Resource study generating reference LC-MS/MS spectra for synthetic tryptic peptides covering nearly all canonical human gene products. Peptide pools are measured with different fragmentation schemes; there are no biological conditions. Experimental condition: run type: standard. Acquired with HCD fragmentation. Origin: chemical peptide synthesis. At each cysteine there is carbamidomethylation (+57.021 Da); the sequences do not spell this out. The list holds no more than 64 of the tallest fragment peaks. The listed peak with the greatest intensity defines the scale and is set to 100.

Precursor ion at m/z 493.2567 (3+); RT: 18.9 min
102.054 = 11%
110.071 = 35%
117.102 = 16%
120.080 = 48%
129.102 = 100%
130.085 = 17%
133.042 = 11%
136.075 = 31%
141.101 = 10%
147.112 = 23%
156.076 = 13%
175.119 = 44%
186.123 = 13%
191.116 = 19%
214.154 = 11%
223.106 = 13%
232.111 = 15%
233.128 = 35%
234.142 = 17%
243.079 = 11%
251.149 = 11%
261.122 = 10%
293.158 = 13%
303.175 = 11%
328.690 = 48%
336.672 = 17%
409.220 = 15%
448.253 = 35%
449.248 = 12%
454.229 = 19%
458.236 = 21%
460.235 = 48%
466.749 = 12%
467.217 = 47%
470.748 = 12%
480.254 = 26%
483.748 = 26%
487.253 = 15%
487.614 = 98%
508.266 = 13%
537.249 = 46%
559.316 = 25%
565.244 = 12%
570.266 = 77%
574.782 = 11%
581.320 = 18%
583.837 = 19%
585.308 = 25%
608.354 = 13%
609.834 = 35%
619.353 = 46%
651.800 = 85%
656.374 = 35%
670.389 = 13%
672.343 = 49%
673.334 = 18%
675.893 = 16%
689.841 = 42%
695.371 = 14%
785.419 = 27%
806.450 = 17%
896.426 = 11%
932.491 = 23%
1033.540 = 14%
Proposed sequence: VCGKTFISHSSVR (very strong, 99%)
PTMs: only the fixed ones
Calculated mass: 1476.7507 Da
Precursor error: -1.7 ppm
Intensity explained: 33%
Neutral mass: 1476.748 Da
Residues the ladder does not order: S10-V12
Peaks accounted for: [(110.071, "immonium H"), (120.080, "immonium F"), (133.042, "immonium C(cam)"), (175.119, "y1+"), (232.111, "a2+"), (293.158, "y5++"), (336.672, "y6++"), (448.253, "y4+"), (458.236, "y8-NH3++"), (460.235, "y12+++"), (466.749, "y8++"), (487.253, "parent-H2O+++"), (508.266, "y9-H2O++"), (581.320, "y10++"), (585.308, "y5+"), (609.834, "y11++"), (672.343, "y6+"), (689.841, "y12++"), (785.419, "y7+"), (932.491, "y8+"), (1033.540, "y9+")]